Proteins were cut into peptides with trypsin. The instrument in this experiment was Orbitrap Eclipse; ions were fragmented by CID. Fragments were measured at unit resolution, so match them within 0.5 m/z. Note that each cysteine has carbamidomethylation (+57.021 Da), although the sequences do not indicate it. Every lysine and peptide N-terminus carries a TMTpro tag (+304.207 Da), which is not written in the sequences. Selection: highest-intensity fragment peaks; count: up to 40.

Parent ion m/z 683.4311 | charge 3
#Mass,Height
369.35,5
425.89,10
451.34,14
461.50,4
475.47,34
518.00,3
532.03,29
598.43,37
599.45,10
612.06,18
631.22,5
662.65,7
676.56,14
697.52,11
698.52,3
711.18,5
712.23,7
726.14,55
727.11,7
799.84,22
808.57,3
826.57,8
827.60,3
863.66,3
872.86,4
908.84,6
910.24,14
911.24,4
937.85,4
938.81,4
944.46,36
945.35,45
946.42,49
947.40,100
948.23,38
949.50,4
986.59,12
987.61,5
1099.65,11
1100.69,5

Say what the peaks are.
y1 451.34, y2 598.43, y3 697.52, y4 826.57, y5 986.59, y6 1099.65, b1++ 369.35, b2++ 425.89, b3++ 475.47, b4++ 532.03, b5++ 612.06, b6++ 676.56, b7++ 726.14, b8++ 799.84, y4-H2O 808.57, y2 13C 599.45, y3 13C 698.52, y4 13C 827.60, y5 13C 987.61, y6 13C 1100.69

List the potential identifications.
  KLVLCEVFK - 99%

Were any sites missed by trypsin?
The missed-cleavage count is 1, with no cut after K1.

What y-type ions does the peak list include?
y1, y2, y3, y4, y5 and y6.

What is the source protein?
Glutamine synthetase (GLUL, P15104), residues 95 to 103.